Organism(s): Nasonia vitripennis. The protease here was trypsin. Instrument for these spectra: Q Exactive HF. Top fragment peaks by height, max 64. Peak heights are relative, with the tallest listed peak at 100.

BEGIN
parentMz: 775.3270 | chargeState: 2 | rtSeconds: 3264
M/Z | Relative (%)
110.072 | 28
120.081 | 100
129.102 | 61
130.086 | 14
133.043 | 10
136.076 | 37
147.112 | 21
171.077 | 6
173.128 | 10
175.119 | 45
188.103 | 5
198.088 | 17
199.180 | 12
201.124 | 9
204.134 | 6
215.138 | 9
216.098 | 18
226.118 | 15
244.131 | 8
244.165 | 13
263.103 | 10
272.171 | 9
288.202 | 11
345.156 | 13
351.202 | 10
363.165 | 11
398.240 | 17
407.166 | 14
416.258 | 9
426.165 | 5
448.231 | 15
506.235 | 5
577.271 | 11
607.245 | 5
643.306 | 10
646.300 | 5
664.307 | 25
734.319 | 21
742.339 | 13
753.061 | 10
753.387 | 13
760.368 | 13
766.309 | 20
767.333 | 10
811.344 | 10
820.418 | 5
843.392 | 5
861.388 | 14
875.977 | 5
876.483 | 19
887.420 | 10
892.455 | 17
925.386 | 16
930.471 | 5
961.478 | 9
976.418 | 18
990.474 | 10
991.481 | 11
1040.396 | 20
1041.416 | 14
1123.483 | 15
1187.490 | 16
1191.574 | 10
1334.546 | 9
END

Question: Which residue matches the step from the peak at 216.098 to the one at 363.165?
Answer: Here the gap is 147.067, a match for phenylalanine (F) with its residue mass of 147.068.

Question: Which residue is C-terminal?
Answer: R, that is, arginine.

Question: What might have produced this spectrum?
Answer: QSFFDNM(+15.99)SEC(+57.02)IR [0.99]

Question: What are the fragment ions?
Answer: {"120.081": "imm F", "133.043": "imm C(cam)", "175.119": "y1", "188.103": "a2", "198.088": "b2-H2O", "216.098": "b2", "288.202": "y2", "345.156": "b3-H2O", "363.165": "b3", "448.231": "y3", "577.271": "y4", "607.245": "b5-H2O", "646.300": "y5-H2O", "664.307": "y5", "766.309": "precursor-H2O^2", "811.344": "y6", "861.388": "y7-CH4SO", "925.386": "y7", "976.418": "y8-CH4SO", "1040.396": "y8", "1123.483": "y9-CH4SO", "1187.490": "y9", "1334.546": "y10"}

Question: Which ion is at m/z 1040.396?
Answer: The annotation at m/z 1040.396 is y8, which stands for the last 8 residues (DNMSECIR), charge 1+.